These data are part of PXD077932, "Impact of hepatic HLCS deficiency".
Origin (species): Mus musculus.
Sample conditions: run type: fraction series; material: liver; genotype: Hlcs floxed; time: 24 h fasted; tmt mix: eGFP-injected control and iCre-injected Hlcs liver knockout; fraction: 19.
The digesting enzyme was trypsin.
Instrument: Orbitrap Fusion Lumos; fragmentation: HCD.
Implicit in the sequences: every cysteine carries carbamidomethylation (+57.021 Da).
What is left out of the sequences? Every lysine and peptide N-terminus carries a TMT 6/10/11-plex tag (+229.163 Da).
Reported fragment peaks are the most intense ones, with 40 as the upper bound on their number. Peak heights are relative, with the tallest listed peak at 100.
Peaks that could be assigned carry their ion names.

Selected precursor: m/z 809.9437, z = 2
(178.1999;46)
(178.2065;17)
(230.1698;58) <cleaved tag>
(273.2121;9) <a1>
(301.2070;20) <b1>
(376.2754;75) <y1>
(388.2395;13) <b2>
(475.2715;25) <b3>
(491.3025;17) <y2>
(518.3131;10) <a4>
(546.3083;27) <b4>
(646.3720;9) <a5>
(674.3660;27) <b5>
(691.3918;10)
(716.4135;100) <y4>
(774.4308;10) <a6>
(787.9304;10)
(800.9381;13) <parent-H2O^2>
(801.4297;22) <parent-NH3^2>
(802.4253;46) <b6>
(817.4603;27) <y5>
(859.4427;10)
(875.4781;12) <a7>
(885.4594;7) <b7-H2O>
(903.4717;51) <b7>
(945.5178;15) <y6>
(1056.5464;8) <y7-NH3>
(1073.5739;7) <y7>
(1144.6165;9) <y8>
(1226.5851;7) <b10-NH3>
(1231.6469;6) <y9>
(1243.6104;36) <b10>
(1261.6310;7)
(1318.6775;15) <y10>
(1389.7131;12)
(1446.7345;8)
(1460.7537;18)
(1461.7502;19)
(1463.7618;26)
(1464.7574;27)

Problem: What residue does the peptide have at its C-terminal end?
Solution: It is lysine (K).

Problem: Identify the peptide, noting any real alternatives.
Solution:
* ASSAQQTPQDK (prob. 0.99)

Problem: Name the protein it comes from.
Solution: Molybdenum cofactor sulfurase (Mocos, Q14CH1), residues 548 to 558.

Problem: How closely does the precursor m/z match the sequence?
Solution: The calculated m/z is 809.9437, so the error is 0.0 ppm.

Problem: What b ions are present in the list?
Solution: b1, b2, b3, b4, b5, b6, b7 and b10.